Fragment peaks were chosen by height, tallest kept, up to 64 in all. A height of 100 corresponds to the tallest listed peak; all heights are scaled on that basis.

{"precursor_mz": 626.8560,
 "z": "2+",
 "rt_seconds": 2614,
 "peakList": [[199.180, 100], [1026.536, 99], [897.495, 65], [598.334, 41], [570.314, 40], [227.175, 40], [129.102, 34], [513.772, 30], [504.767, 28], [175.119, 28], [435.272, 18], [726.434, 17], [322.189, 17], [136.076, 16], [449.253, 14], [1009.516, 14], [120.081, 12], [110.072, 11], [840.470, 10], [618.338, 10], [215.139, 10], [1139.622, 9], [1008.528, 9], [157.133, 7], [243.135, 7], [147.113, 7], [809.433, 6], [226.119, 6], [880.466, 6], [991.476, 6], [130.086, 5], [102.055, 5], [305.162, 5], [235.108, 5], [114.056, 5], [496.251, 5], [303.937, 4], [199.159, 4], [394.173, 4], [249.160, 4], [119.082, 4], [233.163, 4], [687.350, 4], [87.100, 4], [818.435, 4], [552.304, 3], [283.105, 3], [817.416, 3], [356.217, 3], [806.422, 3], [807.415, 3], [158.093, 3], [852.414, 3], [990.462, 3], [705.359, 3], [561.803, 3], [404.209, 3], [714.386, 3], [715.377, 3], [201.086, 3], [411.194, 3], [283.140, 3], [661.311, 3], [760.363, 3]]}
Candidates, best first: {"LLEGNKYIFR": "firm"}
Modifications: none
Chemical formula: C59H93N15O15
Precursor mass error: -0.1 ppm
Matched intensity: 79%
Backbone bonds with an ion: 9 of 9
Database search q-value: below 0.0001
Protein match: Titin (Ttn, A2ASS6)
Protein positions: 25572-25581
Organism: Mus musculus
Order not shown by the fragments: none
Labelled peaks:
y1	175.12
y2	322.19
y3	435.27
y4	598.33
y5	726.43
y6	840.47
y7	897.50
y7^2+	449.25
y8	1026.54
y8^2+	513.77
y9	1139.62
y9^2+	570.31
b2	227.18
b3	356.22
b7	818.44
y1-NH3	158.09
y2-NH3	305.16
y7-NH3	880.47
y8-H2O	1008.53
y8-NH3	1009.52
y8-H2O^2+	504.77
y9-NH3^2+	561.80
a2	199.18
parent-NH3^2+	618.34
LE-CO internal	215.14
LE internal	243.14
imm E	102.06
imm F	120.08
imm Y	136.08

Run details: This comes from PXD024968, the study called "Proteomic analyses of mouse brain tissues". Species of origin: Mus musculus. Proteins were proteolysed with trypsin. Spectra from Q Exactive HF, fragmentation method HCD.